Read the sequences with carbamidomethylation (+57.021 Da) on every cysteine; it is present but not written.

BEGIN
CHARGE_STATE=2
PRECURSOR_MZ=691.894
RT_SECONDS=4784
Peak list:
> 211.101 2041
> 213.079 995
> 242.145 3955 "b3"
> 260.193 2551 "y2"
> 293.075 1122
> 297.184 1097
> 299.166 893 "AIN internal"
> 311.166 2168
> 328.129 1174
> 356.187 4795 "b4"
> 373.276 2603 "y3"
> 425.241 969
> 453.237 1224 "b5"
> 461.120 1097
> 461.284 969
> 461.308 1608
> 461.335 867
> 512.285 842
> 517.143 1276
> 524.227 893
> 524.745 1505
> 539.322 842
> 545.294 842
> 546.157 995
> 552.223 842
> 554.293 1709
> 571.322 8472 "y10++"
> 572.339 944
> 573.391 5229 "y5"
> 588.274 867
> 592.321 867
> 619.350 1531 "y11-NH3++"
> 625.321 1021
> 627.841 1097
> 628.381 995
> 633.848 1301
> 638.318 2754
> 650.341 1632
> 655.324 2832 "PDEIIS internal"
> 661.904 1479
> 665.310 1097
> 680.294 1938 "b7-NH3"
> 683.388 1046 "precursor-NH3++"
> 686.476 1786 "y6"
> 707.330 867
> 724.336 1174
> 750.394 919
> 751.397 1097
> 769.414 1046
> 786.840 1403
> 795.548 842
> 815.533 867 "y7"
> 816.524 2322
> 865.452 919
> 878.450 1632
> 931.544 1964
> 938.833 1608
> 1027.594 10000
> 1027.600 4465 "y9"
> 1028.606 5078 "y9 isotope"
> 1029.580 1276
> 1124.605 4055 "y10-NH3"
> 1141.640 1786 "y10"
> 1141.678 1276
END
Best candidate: GAINPDEIISILK
Estimated probability: 99%
Matched intensity: 45% | Bonds covered: 8 of 12 | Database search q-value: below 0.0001 | Order not fixed by the main ion series: G1-I3, I9-S10, L12-K13

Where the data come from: The peptides result from digestion with trypsin.